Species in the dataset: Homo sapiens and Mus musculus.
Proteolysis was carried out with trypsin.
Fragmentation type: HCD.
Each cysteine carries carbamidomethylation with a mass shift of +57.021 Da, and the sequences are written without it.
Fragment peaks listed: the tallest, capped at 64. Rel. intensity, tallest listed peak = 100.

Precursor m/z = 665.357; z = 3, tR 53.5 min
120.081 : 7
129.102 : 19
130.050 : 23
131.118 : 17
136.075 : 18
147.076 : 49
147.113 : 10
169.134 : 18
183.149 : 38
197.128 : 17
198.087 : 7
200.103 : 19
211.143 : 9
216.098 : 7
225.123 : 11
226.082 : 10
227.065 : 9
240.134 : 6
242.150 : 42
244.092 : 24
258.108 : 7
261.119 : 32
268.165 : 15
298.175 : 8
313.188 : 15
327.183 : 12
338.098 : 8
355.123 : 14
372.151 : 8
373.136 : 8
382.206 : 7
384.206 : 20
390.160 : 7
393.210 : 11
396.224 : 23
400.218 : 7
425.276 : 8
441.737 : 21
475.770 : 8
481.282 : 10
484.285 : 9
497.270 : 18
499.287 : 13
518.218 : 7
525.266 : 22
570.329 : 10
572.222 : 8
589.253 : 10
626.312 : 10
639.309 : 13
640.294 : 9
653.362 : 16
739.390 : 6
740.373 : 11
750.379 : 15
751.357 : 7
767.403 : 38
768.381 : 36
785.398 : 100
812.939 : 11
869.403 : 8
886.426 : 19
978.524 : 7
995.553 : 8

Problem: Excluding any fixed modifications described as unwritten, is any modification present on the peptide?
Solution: No.

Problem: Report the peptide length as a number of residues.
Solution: Peptide length = 19 residues.

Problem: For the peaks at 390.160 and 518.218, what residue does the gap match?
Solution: A gap of 128.058 fits glutamine (Q), residue mass 128.059.

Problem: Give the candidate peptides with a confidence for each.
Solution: IQASVATNPIITPVAQENQ
Posterior probability: 99%
Alternatives: none

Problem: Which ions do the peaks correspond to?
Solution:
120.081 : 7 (none)
129.102 : 19 (none)
130.050 : 23 (y1-17)
131.118 : 17 (none)
136.075 : 18 (none)
147.076 : 49 (y1)
147.113 : 10 (none)
169.134 : 18 (internal-PV-28)
183.149 : 38 (internal-PI-28)
197.128 : 17 (internal-PV)
198.087 : 7 (internal-TN-18)
200.103 : 19 (internal-QA)
211.143 : 9 (internal-PI)
216.098 : 7 (internal-TN)
225.123 : 11 (b2-17)
226.082 : 10 (none)
227.065 : 9 (none)
240.134 : 6 (none)
242.150 : 42 (b2)
244.092 : 24 (y2-17)
258.108 : 7 (internal-QE)
261.119 : 32 (y2)
268.165 : 15 (internal-PVA)
298.175 : 8 (internal-TPV)
313.188 : 15 (b3)
327.183 : 12 (none)
338.098 : 8 (none)
355.123 : 14 (none)
372.151 : 8 (y3-18)
373.136 : 8 (y3-17)
382.206 : 7 (b4-18)
384.206 : 20 (none)
390.160 : 7 (y3)
393.210 : 11 (none)
396.224 : 23 (internal-PVAQ)
400.218 : 7 (b4)
425.276 : 8 (internal-PIIT)
441.737 : 21 (none)
475.770 : 8 (none)
481.282 : 10 (b5-18)
484.285 : 9 (none)
497.270 : 18 (none)
499.287 : 13 (b5)
518.218 : 7 (y4)
525.266 : 22 (internal-PVAQE)
570.329 : 10 (b6)
572.222 : 8 (none)
589.253 : 10 (y5)
626.312 : 10 (none)
639.309 : 13 (internal-PVAQEN)
640.294 : 9 (none)
653.362 : 16 (b7-18)
739.390 : 6 (none)
740.373 : 11 (none)
750.379 : 15 (none)
751.357 : 7 (none)
767.403 : 38 (b8-18)
768.381 : 36 (b8-17)
785.398 : 100 (none)
812.939 : 11 (none)
869.403 : 8 (y8-17)
886.426 : 19 (y8)
978.524 : 7 (b10-17)
995.553 : 8 (b10)

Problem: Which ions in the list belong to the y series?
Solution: y1, y2, y3, y4, y5 and y8.

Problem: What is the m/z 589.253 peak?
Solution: Identity of m/z 589.253: y5 - the last 5 residues (AQENQ), charge 1+.

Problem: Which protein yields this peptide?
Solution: Apolipoprotein E (Apoe, P08226, Mus musculus), residues 293 to 311.

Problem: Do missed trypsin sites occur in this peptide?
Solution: Zero missed sites.